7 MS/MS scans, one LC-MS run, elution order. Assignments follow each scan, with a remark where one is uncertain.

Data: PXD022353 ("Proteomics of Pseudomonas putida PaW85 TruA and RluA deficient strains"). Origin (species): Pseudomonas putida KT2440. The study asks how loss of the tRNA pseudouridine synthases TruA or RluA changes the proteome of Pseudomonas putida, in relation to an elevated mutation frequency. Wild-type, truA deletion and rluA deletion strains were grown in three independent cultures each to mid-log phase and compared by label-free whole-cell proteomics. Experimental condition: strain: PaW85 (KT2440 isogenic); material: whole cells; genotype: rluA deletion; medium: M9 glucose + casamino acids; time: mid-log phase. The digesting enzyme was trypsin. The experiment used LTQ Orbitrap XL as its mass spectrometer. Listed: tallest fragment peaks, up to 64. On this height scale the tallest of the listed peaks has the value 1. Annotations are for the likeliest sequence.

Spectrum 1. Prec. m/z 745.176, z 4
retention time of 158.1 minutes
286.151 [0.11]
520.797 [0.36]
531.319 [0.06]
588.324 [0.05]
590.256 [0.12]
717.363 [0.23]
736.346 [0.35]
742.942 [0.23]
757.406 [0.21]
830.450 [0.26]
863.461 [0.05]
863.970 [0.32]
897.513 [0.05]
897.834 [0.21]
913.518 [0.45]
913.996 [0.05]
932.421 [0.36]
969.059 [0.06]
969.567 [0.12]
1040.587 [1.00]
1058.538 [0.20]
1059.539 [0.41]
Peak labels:
588.32,y4
717.36,y5
830.45,y6
1040.59,y8
520.80,y8++
742.94,b13++
969.06,b18++
286.15,y4-NH3++
969.57,b18++ 13C
Best candidate: MRPLTLHTPKPLVPVAGQPLIEYHLR as its M+1 isotope 55%

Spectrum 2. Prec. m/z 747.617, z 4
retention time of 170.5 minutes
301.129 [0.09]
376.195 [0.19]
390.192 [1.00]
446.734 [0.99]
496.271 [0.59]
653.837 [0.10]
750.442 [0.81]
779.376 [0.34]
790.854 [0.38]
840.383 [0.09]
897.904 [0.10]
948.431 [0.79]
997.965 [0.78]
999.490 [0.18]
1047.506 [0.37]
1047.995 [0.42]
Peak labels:
790.85,y13++
840.38,y14++
897.90,y15++
948.43,y16++
997.97,y17++
1047.51,y18++
779.38,b7
390.19,b7++
446.73,b8++
496.27,b9++
653.84,b12++
Best candidate: EAVRDAHLVVTDVWTSMGQEEETARR as its M+2 isotope 90%
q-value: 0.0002; Protein match: Ornithine carbamoyltransferase (argF, Q88NX4)

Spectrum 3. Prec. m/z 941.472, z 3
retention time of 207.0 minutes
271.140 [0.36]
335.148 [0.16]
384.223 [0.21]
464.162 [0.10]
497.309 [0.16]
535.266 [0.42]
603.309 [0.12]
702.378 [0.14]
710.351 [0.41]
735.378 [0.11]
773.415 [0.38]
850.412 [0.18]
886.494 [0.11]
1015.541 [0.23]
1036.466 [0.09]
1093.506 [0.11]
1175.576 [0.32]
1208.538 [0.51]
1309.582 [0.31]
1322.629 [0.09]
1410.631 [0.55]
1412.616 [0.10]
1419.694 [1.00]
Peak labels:
335.15,y2
535.27,y4
735.38,y6
850.41,y7
1093.51,y9
1208.54,y10
1309.58,y11
1410.63,y12
271.14,b3
384.22,b4
497.31,b5
Best candidate: AAQLLTNAGTLASTVTTN[+0.9840]GWDTVSIC[+57.0215]R 90%
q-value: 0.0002; Protein match: Protein OrfX2/OrfX3/P47 domain-containing protein (PP_2006, Q88LC9)

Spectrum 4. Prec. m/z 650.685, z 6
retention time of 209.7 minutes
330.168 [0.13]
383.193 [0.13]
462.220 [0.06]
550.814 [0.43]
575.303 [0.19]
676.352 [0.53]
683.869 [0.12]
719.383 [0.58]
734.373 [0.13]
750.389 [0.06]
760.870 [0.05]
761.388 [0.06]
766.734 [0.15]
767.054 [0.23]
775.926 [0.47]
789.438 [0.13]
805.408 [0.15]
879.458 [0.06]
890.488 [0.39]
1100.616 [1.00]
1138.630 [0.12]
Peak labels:
462.22,y4
575.30,y5
676.35,y6
789.44,y7
890.49,y8
1100.62,y10
550.81,y10++
330.17,y6-NH3++
Best candidate: AVTLDPNGLHVMLMGLHNQVKEGDKVPLTLTIEDAK as its M+2 isotope 50% / AVTLDPN[+0.9840]GLHVMLMGLHNQVKEGDKVPLTLTIEDAK as its M+1 isotope 10%
The 1 Da shift has two readings: isotope or deamidation.

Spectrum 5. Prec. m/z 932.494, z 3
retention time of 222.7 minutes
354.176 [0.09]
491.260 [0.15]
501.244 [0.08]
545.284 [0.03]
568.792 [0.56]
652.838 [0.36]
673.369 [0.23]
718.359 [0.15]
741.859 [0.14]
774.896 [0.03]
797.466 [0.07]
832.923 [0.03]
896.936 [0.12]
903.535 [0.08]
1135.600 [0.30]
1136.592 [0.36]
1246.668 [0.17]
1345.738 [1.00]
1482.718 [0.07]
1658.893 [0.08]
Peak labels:
903.54,y8
1246.67,y11
1658.89,y15
797.47,b7
1136.59,b10
568.79,b10++
652.84,b12++
718.36,b13++
774.90,b14++
896.94,b16++
Best candidate: RLTQANLHSDPAMIDEVAQLMITVK as its M+1 isotope 90%
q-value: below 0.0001; Protein match: Flagellar secretion chaperone FliS (fliS, Q88ES8)

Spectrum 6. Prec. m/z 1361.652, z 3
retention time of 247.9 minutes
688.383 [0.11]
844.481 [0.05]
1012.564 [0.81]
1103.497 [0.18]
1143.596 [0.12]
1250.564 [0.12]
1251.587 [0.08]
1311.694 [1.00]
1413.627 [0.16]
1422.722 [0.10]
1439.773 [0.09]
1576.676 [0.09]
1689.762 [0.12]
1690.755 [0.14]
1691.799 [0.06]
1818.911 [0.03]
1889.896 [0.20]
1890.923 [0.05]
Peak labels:
688.38,y6
844.48,y8
1012.56,y10
1143.60,y11
1311.69,y13
1439.77,y14
1103.50,b9
1250.56,b10
1413.63,b11
1576.68,b12
1689.76,b13
1889.90,b15
1422.72,y14-NH3
1690.76,b13 13C
Best candidate: KMTEEQQDIFYYITVMNESYQQPAMPAGVEEGIIK as its M+2 isotope 85%
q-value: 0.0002; Protein match: Pyruvate dehydrogenase E1 component (aceE, Q88QZ5)

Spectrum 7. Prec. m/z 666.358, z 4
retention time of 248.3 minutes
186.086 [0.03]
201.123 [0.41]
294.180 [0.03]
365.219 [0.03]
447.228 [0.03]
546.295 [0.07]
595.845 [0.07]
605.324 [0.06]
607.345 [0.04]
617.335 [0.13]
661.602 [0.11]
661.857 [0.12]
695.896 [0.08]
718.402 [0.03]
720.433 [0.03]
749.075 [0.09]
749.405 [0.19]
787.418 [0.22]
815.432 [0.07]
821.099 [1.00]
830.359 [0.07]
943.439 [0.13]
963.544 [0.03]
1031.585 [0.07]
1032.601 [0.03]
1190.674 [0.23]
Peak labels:
294.18,y2
365.22,y3
607.35,y5
720.43,y6
963.54,y8
1190.67,y11
595.85,y11++
695.90,y13++
749.08,y20+++
787.42,y21+++
821.10,y22+++
201.12,b2
661.60,prec-H2O++++
661.86,prec-NH3++++
749.41,y20+++ 13C
Best candidate: SLTDEERAQIQSLGGLDKLIEAFK as its M+1 isotope 90%
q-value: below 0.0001; Protein match: VWA domain-containing protein (PP_4574, Q88E92)